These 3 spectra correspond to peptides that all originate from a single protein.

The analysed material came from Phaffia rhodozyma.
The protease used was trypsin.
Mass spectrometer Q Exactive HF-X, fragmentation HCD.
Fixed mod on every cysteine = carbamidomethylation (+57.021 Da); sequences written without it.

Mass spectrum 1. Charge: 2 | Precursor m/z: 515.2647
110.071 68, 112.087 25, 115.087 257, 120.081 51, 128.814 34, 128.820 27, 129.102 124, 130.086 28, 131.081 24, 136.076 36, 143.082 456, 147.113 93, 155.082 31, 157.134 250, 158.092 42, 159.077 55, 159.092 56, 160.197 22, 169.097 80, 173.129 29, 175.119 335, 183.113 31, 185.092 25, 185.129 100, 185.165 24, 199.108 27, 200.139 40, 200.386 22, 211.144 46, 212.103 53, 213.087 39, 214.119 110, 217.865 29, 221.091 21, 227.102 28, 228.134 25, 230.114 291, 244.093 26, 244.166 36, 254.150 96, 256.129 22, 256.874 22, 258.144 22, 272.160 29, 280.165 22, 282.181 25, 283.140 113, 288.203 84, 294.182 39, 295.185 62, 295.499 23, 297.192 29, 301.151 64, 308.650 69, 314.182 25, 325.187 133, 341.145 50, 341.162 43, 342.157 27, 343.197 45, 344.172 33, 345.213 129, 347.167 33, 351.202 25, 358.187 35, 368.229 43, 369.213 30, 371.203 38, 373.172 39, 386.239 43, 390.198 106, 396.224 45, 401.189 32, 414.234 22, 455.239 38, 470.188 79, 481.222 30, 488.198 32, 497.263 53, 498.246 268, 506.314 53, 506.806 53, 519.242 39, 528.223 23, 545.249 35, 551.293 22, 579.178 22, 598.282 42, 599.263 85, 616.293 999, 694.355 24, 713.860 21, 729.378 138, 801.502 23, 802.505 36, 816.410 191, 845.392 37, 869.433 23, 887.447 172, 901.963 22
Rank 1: AAASLPENEK (prob. 0.99)
Fragment assignments: a2 = 115.087, y1-H2O = 129.102, y1-NH3 = 130.086, int(AS-CO) = 131.081, b2 = 143.082, y1 = 147.113, int(AS) = 159.077, int(PE-CO) = 199.108, int(LP) = 211.144, int(AAS-H2O) = 212.103, b3 = 214.119, int(PE) = 227.102, int(AAS) = 230.114, int(EN) = 244.093, int(ASL-H2O) = 254.150, y2-H2O = 258.144, int(ASL) = 272.160, b4-H2O = 283.140, b4 = 301.151, y5(2+) = 308.650, int(PEN) = 341.145, int(AASL) = 343.197, int(ASLP) = 369.213, y3-NH3 = 373.172, a5 = 386.239, y3 = 390.198, b5-H2O = 396.224, b5 = 414.234, int(PENE) = 470.188, y4 = 519.242, y5-H2O = 598.282, y5-NH3 = 599.263, y5 = 616.293, y6 = 729.378, y7 = 816.410, y8-H2O = 869.433, y8 = 887.447

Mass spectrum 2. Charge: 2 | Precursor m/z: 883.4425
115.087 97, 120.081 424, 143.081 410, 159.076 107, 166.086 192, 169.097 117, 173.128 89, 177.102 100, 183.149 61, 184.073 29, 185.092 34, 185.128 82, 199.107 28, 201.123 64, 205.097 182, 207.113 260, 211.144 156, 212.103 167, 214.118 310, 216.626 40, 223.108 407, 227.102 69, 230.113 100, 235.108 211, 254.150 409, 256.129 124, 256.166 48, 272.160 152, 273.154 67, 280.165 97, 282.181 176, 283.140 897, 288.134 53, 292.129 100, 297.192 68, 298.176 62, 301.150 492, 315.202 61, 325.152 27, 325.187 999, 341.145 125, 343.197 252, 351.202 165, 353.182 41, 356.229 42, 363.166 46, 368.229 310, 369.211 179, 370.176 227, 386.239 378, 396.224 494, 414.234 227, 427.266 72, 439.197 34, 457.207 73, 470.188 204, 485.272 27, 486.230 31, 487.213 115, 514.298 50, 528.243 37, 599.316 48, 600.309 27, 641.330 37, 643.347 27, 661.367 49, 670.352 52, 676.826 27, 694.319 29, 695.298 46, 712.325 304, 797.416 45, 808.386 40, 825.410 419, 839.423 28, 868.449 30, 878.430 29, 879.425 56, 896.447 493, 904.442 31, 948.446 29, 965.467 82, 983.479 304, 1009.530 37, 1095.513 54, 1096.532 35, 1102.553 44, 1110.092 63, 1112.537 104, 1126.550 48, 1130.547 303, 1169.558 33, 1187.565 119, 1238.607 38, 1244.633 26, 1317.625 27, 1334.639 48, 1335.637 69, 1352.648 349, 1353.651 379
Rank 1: AAASLPENEK[+114.0429]LASFGF (prob. 0.99)
Fragment assignments: a2 = 115.087, imm(F) = 120.081, b2 = 143.081, y1 = 166.086, y2-H2O = 205.097, int(AAS-H2O) = 212.103, b3 = 214.118, y2 = 223.108, int(AAS) = 230.113, int(ASL-H2O) = 254.150, int(ASL) = 272.160, a4 = 273.154, int(SLP-H2O) = 280.165, b4-H2O = 283.140, int(SFG) = 292.129, int(SLP) = 298.176, b4 = 301.150, int(PEN) = 341.145, int(AASL) = 343.197, int(ASFG) = 363.166, int(ASLP) = 369.211, y3 = 370.176, a5 = 386.239, b5-H2O = 396.224, b5 = 414.234, int(K[+114.0429]LA) = 427.266, y4-H2O = 439.197, y4 = 457.207, int(PENE) = 470.188, int(EK[+114.0429]L) = 485.272, int(NEK[+114.0429]) = 486.230, int(K[+114.0429]LAS) = 514.298, y5 = 528.243, int(NEK[+114.0429]L) = 599.316, y6 = 641.330, y11(2+) = 676.826, int(PENEK[+114.0429]) = 712.325, int(PENEK[+114.0429]L) = 825.410, y9 = 1126.550, y11-H2O = 1334.639, y11-H2O iso1 = 1335.637, y11 = 1352.648, y11 iso1 = 1353.651

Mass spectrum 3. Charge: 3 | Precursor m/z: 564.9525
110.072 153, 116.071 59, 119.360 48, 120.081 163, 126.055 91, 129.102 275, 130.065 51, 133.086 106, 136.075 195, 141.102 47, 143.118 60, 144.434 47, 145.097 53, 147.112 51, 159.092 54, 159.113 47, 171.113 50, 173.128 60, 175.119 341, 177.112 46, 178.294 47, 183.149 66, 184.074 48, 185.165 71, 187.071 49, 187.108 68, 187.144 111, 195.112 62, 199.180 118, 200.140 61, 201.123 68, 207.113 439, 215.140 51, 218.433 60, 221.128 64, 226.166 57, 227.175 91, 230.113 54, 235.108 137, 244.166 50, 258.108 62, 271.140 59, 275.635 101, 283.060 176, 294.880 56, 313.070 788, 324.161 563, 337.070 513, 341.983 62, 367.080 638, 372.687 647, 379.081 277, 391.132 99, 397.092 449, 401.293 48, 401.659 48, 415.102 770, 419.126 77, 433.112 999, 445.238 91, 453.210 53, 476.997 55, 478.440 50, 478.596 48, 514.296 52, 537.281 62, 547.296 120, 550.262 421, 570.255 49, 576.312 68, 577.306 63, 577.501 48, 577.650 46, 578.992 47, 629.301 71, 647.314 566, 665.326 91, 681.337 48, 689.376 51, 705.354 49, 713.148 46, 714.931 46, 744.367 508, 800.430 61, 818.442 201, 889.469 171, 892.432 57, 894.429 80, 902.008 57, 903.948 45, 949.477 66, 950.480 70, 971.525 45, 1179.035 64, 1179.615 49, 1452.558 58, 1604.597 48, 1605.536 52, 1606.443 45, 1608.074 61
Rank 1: LK[+114.0429]LYEGMPPPYDR (prob. 0.98)
Fragment assignments: imm(Y) = 136.075, y1 = 175.119, y4(2+) = 275.635, y5(2+) = 324.161, y6(2+) = 372.687, y3 = 453.210, y4 = 550.262, int(PPPYD) = 570.255, y5-H2O = 629.301, y5 = 647.314, y6 = 744.367, b6-H2O = 800.430, b6 = 818.442, b7 = 949.477, b7 iso1 = 950.480

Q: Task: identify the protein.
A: Ribosomal protein L13A (rpL13A, Q9C1U7).

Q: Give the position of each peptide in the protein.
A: LKLYEGMPPPYDR (105-117), AAASLPENEK (184-193), AAASLPENEKLASFGF (184-199).

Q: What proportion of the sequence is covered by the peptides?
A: That is 29 of 199 residues, so 15%.